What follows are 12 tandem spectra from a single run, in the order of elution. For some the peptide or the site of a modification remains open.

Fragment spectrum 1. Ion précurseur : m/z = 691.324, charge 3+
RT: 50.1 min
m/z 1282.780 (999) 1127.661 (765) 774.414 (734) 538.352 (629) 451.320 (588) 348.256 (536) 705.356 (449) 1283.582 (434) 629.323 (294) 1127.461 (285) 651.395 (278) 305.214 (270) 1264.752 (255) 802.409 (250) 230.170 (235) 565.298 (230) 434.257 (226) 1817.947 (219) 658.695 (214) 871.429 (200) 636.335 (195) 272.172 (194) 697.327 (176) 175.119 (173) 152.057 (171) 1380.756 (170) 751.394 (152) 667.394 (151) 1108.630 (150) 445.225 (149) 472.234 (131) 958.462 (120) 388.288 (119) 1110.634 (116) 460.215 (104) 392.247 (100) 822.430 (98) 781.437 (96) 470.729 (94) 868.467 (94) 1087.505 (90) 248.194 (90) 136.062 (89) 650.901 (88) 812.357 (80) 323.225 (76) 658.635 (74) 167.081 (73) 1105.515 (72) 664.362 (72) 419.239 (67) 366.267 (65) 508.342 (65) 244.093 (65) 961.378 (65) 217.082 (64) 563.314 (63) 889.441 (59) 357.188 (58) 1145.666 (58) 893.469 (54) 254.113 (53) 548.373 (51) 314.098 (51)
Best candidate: [TMTpro]-EMAS[Phospho]PSSESNESK[TMTpro] picked at isotope +1
Certainty: probable, 95%
Competing matches: none close
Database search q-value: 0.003; Protein match: SEC23-interacting protein (Sec23ip, Q6NZC7); Residues whose order the peaks leave open: S4-E8
Fragment ions: 305.21 cleaved tag; 434.26 b1; 451.32 y1; 538.35 y2; 565.30 b2; 636.34 b3; 667.39 y3; 705.36 b4-H3PO4; 781.44 y4; 802.41 b5-H3PO4; 868.47 y5; 889.44 b6-H3PO4; 1105.52 b8-H3PO4

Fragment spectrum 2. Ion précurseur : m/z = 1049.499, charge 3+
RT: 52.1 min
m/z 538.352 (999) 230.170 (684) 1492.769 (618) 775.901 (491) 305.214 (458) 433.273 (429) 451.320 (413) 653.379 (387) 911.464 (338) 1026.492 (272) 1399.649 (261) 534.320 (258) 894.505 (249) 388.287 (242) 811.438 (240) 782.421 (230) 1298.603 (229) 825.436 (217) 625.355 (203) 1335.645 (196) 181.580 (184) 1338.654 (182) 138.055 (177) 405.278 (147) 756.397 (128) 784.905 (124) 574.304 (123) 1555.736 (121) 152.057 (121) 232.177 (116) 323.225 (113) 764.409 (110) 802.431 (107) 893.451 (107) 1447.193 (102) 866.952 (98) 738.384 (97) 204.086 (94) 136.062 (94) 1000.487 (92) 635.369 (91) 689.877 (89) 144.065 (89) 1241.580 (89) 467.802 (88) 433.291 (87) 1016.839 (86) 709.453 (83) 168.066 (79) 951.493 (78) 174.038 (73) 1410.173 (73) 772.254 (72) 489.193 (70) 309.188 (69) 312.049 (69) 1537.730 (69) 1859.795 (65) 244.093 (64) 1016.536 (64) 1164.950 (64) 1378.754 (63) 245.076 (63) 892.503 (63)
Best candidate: [TMTpro]-QK[TMTpro]S[Phospho]DAEEDGVTGSQDEEDSK[TMTpro]
Certainty: confident, 99%
Competing matches: none close
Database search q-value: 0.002; Protein match: Calnexin (Canx, P35564); Residues whose order the peaks leave open: S3-D4, A5-D8, G9-V10, S13-Q14
Fragment ions: 244.09 int QD; 245.08 int ED; 305.21 cleaved tag; 405.28 a1; 433.27 b1; 433.29 b2++; 451.32 y1; 467.80 b3-H3PO4++; 538.35 y2; 574.30 b4++; 625.36 b6-H3PO4++; 635.37 y3-H2O; 653.38 y3; 689.88 b7-H3PO4++; 764.41 y4-H2O; 775.90 b9-H3PO4++; 782.42 y4; 825.44 b10-H3PO4++; 893.45 y5-H2O; 911.46 y5; 1016.84 precursor-H3PO4+++; 1026.49 y6; 1241.58 y8; 1298.60 y9; 1378.75 b7-H3PO4; 1399.65 y10; 1537.73 y12-H2O; 1555.74 y12

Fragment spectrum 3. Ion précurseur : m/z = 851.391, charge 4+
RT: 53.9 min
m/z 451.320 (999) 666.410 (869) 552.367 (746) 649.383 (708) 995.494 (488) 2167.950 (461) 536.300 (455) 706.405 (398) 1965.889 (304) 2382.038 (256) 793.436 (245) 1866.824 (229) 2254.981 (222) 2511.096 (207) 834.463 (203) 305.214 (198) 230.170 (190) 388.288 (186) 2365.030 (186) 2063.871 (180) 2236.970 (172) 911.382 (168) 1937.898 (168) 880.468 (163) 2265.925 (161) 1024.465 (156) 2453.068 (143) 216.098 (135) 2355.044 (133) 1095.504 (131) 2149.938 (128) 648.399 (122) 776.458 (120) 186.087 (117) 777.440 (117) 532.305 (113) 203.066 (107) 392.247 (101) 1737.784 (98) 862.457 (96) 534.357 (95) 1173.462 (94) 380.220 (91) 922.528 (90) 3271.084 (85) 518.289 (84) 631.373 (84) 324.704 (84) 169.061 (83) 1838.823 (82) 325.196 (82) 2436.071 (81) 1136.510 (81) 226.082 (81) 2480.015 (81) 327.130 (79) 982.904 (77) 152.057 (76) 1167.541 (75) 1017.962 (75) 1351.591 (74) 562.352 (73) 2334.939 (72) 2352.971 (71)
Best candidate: [TMTpro]-SGSLGSSN[Deamidated]GDS[Phospho]DTEREVSDSQAGQNTK[TMTpro]
Certainty: probable, 90%
Competing matches: none close
Protein match: HIRA-interacting protein 3 (Hirip3, Q8BLH7); Residues whose order the peaks leave open: G2-S3, G9-D10, S11-E16, S18-D19, A22-Q24
Fragment ions: 186.09 int GQ; 203.07 int SN[Deamidated]; 216.10 int SQ; 305.21 cleaved tag; 324.70 y3-H2O++; 325.20 y3-NH3++; 392.25 b1; 451.32 y1; 518.29 b3-H2O; 534.36 y2-H2O; 536.30 b3; 552.37 y2; 631.37 b4-H2O; 648.40 y3-H2O; 649.38 b4; 666.41 y3; 706.41 b5; 776.46 y4-H2O; 777.44 y4-NH3; 793.44 b6; 834.46 y5-NH3; 880.47 b7; 922.53 y6; 982.90 b16++; 995.49 b8; 1167.54 b10; 1351.59 b12-H3PO4; 1737.78 b15-H3PO4; 1866.82 b16-H3PO4; 1965.89 b17-H3PO4; 2063.87 b17; 2167.95 b19-H3PO4; 2254.98 b20-H3PO4; 2265.93 b19; 2334.94 b20-H2O; 2352.97 b20; 2511.10 b23-H3PO4

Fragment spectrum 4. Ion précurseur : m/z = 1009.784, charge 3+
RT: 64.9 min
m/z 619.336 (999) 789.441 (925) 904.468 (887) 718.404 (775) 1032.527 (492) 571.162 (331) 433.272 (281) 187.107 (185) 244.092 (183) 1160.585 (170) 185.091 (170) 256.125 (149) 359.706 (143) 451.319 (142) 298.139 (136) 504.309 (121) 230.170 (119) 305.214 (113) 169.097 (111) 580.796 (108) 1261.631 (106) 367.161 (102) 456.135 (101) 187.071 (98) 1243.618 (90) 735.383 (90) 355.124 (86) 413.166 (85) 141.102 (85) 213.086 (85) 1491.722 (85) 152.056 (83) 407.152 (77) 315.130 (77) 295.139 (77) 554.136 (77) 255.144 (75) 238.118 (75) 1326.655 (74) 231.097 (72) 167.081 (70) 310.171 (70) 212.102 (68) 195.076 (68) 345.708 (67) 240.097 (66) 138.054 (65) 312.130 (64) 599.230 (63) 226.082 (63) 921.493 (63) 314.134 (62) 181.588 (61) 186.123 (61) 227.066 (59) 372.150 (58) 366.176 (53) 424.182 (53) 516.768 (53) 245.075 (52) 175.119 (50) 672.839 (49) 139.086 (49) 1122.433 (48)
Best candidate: [TMTpro]-QADVADQQTTELPAENGETENQS[Phospho]PA
Certainty: probable, 95%
Competing matches: none close
Protein match: Non-histone chromosomal protein HMG-14 (Hmgn1, P18608); Residues whose order the peaks leave open: T10-E11, L12-S23, P24-A25
Fragment ions: 169.10 y2-H2O; 187.07 int AD; 187.11 y2; 213.09 int TE-H2O; 231.10 int TE; 244.09 int DQ; 298.14 int PAE; 305.21 cleaved tag; 315.13 int ADQ; 372.15 int DQQ; 433.27 b1; 504.31 b2; 619.34 b3; 718.40 b4; 789.44 b5; 904.47 b6; 1032.53 b7; 1160.59 b8; 1243.62 b9-H2O; 1261.63 b9; 1491.72 b11

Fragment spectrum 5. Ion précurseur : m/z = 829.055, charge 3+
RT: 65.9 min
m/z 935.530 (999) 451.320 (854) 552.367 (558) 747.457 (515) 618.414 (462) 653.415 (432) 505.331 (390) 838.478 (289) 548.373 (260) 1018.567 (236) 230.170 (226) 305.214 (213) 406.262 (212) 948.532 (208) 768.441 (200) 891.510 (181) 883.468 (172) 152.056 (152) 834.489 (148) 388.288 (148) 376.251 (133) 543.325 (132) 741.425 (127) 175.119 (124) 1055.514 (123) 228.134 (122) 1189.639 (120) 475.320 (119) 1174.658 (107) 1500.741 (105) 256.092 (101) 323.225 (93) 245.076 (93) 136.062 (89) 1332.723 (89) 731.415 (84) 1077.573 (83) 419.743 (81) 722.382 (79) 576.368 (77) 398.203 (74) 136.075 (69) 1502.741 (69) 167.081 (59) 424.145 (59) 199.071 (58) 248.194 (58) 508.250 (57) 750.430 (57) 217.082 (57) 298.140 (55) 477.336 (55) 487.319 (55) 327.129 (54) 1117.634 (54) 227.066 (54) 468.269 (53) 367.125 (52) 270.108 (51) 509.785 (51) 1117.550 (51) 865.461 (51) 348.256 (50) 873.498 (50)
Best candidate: [TMTpro]-TVLESGGET[Phospho]GDGDN[Deamidated]DTTK[TMTpro]
Certainty: probable, 90%
Competing matches: none close
Protein match: H/ACA ribonucleoprotein complex subunit DKC1 (Dkc1, Q9ESX5); Residues whose order the peaks leave open: T9-D11, G12-D13
Fragment ions: 199.07 int ES-H2O; 217.08 int ES; 305.21 cleaved tag; 406.26 b1; 451.32 y1; 477.34 a2; 487.32 b2-H2O; 505.33 b2; 552.37 y2; 618.41 b3; 653.42 y3; 747.46 b4; 750.43 y4-H2O; 768.44 y4; 834.49 b5; 865.46 y5-H2O; 873.50 b6-H2O; 883.47 y5; 891.51 b6; 948.53 b7; 1055.51 y7; 1077.57 b8

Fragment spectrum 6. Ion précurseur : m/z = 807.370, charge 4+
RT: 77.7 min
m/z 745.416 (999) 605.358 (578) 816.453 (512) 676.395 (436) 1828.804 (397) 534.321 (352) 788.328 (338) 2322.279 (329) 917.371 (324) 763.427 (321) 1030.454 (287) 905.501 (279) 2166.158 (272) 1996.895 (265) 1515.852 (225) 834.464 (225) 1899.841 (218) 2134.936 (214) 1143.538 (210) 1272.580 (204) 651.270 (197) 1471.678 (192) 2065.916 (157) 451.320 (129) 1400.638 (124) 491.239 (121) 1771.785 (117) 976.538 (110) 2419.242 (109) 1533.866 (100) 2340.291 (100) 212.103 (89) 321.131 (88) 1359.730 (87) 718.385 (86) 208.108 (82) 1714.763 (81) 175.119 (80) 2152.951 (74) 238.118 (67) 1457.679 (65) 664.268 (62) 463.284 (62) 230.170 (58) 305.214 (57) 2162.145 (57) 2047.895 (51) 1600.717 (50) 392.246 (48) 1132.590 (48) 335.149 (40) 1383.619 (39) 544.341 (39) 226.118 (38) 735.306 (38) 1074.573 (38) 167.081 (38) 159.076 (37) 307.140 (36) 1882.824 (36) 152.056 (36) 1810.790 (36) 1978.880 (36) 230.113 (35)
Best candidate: [TMTpro]-SAAAASAAASS[Phospho]PAGGGGEAQELLEHC[Carbamidomethyl]GVC[Carbamidomethyl]R
Certainty: probable, 85%
Competing matches: [TMTpro]-SAAAASAAAS[Phospho]SPAGGGGEAQELLEHC[Carbamidomethyl]GVC[Carbamidomethyl]R (unlikely, 10%)
Protein match: Transcription intermediary factor 1-beta (Trim28, Q62318); Residues whose order the peaks leave open: S10-S11, G27-V28
Fragment ions for the first candidate: 159.08 int AS; 175.12 y1; 212.10 int AAS-H2O; 226.12 int PAG; 230.11 int AAS; 305.21 cleaved tag; 335.15 y2; 392.25 b1; 463.28 b2; 491.24 y4; 534.32 b3; 605.36 b4; 651.27 y5; 676.40 b5; 745.42 b6-H2O; 763.43 b6; 788.33 y6; 816.45 b7-H2O; 834.46 b7; 905.50 b8; 917.37 y7; 976.54 b9; 1030.45 y8; 1132.59 b11-H3PO4; 1143.54 y9; 1272.58 y10; 1383.62 y11-NH3; 1400.64 y11; 1471.68 y12; 1600.72 y13; 1714.76 y15; 1771.79 y16; 1810.79 y17-H2O; 1828.80 y17; 1882.82 y18-NH3; 1899.84 y18; 1978.88 y19-H2O; 1996.90 y19; 2065.92 b21-H2O; 2152.95 y21-H3PO4

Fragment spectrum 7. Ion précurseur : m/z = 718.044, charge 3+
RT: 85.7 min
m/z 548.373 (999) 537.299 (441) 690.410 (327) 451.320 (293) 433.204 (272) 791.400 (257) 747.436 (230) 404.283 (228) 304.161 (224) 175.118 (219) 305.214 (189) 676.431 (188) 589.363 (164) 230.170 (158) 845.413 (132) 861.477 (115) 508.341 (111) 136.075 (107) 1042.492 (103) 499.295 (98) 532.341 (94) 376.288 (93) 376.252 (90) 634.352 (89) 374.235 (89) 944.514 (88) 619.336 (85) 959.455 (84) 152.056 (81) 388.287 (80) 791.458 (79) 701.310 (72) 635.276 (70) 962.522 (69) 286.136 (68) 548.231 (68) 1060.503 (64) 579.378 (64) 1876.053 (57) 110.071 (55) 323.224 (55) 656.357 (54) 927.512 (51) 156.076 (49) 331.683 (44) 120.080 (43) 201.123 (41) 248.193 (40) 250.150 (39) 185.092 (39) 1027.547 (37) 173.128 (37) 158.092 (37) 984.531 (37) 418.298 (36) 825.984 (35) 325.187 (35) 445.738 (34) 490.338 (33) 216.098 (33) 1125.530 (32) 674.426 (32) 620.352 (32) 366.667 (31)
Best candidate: [TMTpro]-S[Phospho]YPLNTTSLNGAPK[TMTpro] picked at isotope +1
Certainty: likely, 75%
Competing matches: none of these (unlikely, 25%)
Fragment ions: 136.08 imm(Y); 173.13 int SL-CO; 201.12 int SL; 216.10 int NT; 305.21 cleaved tag; 325.19 int PLN; 451.32 y1; 537.30 b2-H3PO4; 548.37 y2; 634.35 b3-H3PO4; 635.28 b2; 676.43 y4; 747.44 b4-H3PO4; 845.41 b4; 861.48 b5-H3PO4; 959.46 b5; 962.52 b6-H3PO4; 1042.49 b6-H2O; 1060.50 b6

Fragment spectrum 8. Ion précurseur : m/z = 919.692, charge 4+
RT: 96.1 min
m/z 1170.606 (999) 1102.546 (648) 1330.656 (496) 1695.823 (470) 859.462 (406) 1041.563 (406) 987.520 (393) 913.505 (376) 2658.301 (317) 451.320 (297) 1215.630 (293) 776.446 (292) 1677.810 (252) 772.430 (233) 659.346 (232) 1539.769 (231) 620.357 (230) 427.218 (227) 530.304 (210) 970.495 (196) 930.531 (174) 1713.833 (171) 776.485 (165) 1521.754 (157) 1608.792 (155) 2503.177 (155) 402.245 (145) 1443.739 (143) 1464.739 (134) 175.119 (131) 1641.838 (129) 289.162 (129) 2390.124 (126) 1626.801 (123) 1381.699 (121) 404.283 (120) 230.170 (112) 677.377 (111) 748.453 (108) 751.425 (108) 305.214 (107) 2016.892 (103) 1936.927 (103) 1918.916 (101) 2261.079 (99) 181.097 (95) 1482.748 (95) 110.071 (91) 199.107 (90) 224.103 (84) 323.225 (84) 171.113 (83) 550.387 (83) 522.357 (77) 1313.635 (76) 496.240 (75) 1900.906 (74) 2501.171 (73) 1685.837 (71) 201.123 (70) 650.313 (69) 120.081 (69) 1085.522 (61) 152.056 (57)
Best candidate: [TMTpro]-VTN[Deamidated]GVHQEPNT[Phospho]GSSPGSPTLDIDQSIEQLNR
Certainty: probable, 90%
Competing matches: none close
Protein match: Tensin-3 (Tns3, Q5SSZ5); Residues whose order the peaks leave open: T2-N3, P9-N10, T11-S17, P18-T19
Fragment ions: 110.07 imm(H); 171.11 int PT-CO; 175.12 y1; 181.10 int PT-H2O; 199.11 int PT; 201.12 int SI; 289.16 y2; 305.21 cleaved tag; 402.25 y3; 404.28 b1; 427.22 int PTLD; 530.30 y4; 620.36 b3; 659.35 y5; 677.38 b4; 748.45 a5; 772.43 y6; 776.45 b5; 859.46 y7; 913.51 b6; 970.50 y8-NH3; 987.52 y8; 1041.56 b7; 1085.52 y9-NH3; 1102.55 y9; 1170.61 b8; 1215.63 y10; 1313.64 y11-NH3; 1330.66 y11; 1381.70 b10; 1443.74 y12; 1464.74 b11-H3PO4; 1521.75 b12-H3PO4; 1608.79 b13-H3PO4; 1641.84 y14; 1695.82 b14-H3PO4; 1936.93 b17-H3PO4; 2016.89 b17-H2O

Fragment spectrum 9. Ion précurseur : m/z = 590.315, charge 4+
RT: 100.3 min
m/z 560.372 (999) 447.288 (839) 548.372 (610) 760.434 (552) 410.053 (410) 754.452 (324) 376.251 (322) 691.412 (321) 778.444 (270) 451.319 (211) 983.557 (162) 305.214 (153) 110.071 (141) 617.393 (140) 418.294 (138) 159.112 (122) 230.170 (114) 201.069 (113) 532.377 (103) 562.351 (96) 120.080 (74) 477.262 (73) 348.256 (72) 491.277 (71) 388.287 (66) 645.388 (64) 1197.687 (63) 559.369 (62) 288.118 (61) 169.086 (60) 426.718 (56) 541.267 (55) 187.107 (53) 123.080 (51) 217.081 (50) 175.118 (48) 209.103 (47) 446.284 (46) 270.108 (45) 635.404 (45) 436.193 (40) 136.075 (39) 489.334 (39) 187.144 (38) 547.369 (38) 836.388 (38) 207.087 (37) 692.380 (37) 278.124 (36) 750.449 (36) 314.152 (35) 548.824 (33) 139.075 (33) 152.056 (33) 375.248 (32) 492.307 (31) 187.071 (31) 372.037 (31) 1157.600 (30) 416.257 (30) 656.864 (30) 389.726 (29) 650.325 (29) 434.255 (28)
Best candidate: [TMTpro]-AALMSVADTLGTAHS[Phospho]PK[TMTpro]
Certainty: confident, 98%
Competing matches: none close
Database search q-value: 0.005; Protein match: Probable E3 ubiquitin-protein ligase IRF2BPL (Irf2bpl, Q8K3X4); Residues whose order the peaks leave open: V6-L10, G11-A13, H14-S15
Fragment ions: 110.07 imm(H); 159.11 int SV-CO; 187.07 int AD; 187.11 int SV; 209.10 int AH; 217.08 int DT; 270.11 int ADT-H2O; 288.12 int ADT; 305.21 cleaved tag; 348.26 a1; 376.25 b1; 426.72 y4++; 447.29 b2; 451.32 y1; 532.38 a3; 541.27 y7++; 548.37 y2; 548.82 y8-H3PO4++; 560.37 b3; 617.39 y3-H3PO4; 656.86 y10-H3PO4++; 691.41 b4; 692.38 y11-H3PO4++; 750.45 a5; 754.45 y4-H3PO4; 760.43 b5-H2O; 778.44 b5; 983.56 y7-H3PO4; 1197.69 y9-H3PO4

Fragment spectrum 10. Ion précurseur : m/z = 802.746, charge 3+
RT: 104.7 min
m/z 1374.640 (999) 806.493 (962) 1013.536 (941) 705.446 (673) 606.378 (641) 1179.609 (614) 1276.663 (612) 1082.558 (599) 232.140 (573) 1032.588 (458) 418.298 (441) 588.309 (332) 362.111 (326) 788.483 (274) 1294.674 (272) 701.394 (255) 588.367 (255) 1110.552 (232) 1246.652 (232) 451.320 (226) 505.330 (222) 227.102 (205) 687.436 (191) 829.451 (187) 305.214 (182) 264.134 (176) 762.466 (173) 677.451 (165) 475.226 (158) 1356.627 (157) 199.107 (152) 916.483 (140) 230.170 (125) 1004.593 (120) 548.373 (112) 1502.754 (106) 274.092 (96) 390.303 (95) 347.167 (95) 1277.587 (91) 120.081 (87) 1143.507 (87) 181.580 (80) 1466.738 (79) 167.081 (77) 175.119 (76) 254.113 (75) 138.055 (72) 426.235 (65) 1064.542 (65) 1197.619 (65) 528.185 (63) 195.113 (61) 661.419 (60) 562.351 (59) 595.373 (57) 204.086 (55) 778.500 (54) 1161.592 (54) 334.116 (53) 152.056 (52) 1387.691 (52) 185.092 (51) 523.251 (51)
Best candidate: [TMTpro]-LSTVTPEPPSPS[Phospho]QLLQN[Deamidated]GR
Certainty: likely, 80%
Competing matches: none of these (unlikely, 20%)
Fragment ions: 167.08 int PS-H2O; 175.12 y1; 185.09 int PS; 195.11 int PP; 199.11 int TP; 227.10 int PE; 232.14 y2; 305.21 cleaved tag; 347.17 y3; 390.30 a1; 418.30 b1; 475.23 y4; 505.33 b2; 588.31 y5; 588.37 b3-H2O; 606.38 b3; 677.45 a4; 687.44 b4-H2O; 701.39 y6; 705.45 b4; 778.50 a5; 788.48 b5-H2O; 806.49 b5; 829.45 y7; 1004.59 a7; 1032.59 b7; 1082.56 y10-H3PO4; 1179.61 y11-H3PO4; 1276.66 y12-H3PO4; 1277.59 y11; 1356.63 y12-H2O; 1374.64 y12; 1502.75 y14-H3PO4

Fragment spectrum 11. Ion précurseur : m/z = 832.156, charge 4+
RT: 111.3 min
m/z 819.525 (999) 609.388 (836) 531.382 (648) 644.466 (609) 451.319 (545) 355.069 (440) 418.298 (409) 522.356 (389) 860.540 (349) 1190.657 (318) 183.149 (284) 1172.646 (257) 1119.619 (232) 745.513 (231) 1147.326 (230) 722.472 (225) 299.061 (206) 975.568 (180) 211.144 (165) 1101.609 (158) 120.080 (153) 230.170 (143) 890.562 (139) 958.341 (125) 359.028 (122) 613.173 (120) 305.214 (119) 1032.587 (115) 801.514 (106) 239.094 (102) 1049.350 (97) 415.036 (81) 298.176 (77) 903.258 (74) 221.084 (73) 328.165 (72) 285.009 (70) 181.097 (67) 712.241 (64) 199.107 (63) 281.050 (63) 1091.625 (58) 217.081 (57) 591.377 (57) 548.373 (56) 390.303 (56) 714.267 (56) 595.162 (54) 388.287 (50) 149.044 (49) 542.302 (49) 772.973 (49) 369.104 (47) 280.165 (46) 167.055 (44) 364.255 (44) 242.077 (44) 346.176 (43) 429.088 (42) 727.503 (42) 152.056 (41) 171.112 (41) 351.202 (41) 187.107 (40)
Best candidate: [TMTpro]-LILTDN[Deamidated]GS[Phospho]APTFC[Carbamidomethyl]SDDEDVAPLSAK[TMTpro]
Certainty: probable, 90%
Competing matches: none close
Protein match: Protein FAM193A (Fam193a, Q8CGI1); Residues whose order the peaks leave open: S8-V19
Fragment ions: 120.08 imm(F); 171.11 int VA; 181.10 int PT-H2O; 183.15 int PL-CO; 199.11 int PT; 211.14 int PL; 217.08 int TD; 280.17 int PLS-H2O; 298.18 int PLS; 305.21 cleaved tag; 328.17 int PTF-H2O; 346.18 int PTF; 390.30 a1; 418.30 b1; 451.32 y1; 522.36 y2; 531.38 b2; 591.38 y3-H2O; 609.39 y3; 644.47 b3; 722.47 y4; 727.50 b4-H2O; 745.51 b4; 801.51 y5-H2O; 819.53 y5; 860.54 b5; 890.56 y6; 975.57 b6; 1032.59 b7; 1101.61 b8-H3PO4; 1172.65 b9-H3PO4

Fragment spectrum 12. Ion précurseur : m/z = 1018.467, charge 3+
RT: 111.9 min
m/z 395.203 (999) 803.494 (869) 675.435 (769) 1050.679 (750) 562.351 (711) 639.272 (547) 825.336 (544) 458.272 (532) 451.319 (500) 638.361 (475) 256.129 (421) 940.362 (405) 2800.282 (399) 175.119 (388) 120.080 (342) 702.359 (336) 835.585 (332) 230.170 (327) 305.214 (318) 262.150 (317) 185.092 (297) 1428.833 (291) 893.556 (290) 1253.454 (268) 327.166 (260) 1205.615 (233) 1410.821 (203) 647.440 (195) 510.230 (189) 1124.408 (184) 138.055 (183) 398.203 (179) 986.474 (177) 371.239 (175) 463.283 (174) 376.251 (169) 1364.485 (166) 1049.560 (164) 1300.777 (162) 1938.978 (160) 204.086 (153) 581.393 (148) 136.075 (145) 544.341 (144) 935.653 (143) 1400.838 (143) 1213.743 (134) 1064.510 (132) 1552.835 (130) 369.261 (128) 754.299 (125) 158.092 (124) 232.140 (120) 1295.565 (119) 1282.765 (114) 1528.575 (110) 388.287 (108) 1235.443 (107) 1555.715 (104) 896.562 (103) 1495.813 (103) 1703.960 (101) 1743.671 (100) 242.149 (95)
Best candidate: [TMTpro]-ASVLQMDS[Phospho]SIFLDDDSN[Deamidated]QPM[Oxidation]PVSR
Certainty: unlikely, 25%
Competing matches: [TMTpro]-ASVLQMDS[Phospho]SIFLDDDSNQPM[Oxidation]PVSR picked at isotope +1 (unlikely, 25%); [TMTpro]-ASVLQMDS[Phospho]SIFLDDDSNQ[Deamidated]PM[Oxidation]PVSR (unlikely, 15%); [TMTpro]-ASVLQMDSSIFLDDDS[Phospho]NQPM[Oxidation]PVSR picked at isotope +1 (unlikely, 10%); none of these (unlikely, 25%)
Fragment ions for the first candidate: 120.08 imm(F); 158.09 y1-NH3; 175.12 y1; 262.15 y2; 305.21 cleaved tag; 376.25 b1; 458.27 y4; 463.28 b2; 544.34 b3-H2O; 562.35 b3; 638.36 y6-CH4SO; 647.44 a4; 675.44 b4; 702.36 y6; 803.49 b5; 1049.56 b7; 1205.62 b9-H3PO4

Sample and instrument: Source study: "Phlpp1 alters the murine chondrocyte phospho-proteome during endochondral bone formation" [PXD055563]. organism=Mus musculus. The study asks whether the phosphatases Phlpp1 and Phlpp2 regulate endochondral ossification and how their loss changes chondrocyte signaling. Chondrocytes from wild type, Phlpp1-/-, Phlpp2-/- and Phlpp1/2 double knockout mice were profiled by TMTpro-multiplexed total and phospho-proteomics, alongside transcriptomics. The sample: material: chondrocytes; extract: phosphopeptide enriched (Fe-NTA); fraction: 10. The protein sample was treated with trypsin for digestion. Which instrument? Orbitrap Fusion Lumos.